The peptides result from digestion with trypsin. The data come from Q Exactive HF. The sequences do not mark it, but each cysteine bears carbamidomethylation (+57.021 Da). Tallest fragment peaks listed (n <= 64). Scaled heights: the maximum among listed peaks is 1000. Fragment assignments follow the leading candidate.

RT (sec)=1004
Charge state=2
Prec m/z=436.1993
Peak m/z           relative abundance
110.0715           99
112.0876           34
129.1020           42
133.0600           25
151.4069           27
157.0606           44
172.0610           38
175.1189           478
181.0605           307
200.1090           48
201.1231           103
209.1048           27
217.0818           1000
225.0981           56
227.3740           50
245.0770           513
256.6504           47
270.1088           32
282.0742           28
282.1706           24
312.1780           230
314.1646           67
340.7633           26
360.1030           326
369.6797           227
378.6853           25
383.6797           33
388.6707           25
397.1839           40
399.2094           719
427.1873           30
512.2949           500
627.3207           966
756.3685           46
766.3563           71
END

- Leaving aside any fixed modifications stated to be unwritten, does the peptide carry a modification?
  No, none.

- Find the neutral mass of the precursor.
  870.384 Da, from (m/z − 1.00728) × 2.

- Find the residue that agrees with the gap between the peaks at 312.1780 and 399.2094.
  Subtraction gives 87.0314, which matches the residue mass of serine (S) (87.0320).

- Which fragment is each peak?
  y1 +R (175.1189); y2 +H (312.1780); y3 +S (399.2094); y4 +L (512.2949); y4++ (256.6504); y5 +D (627.3207); y5++ (314.1646); y6 +E (756.3685); y6++ (378.6853); b2 +DE (245.0770); b3 +D (360.1030); y6-H2O++ (369.6797); a2 (217.0818); int. LS (201.1231); int. SH (225.0981); imm(H) (110.0715); imm(R-NH3) (112.0876)

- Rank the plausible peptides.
  DEDLSHR
Match probability: 99%
Also possible: none in contention

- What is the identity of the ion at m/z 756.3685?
  Assignment for m/z 756.3685: y6, i.e. the last 6 residues (EDLSHR), charge 1+.

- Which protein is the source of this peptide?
  Putative divalent cation/proton antiporter TMEM165 (TMEM165, Q9HC07), residues 36 to 42.

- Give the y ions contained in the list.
  y1, y2, y3, y4, y5 and y6.

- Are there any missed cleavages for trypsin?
  No site was missed.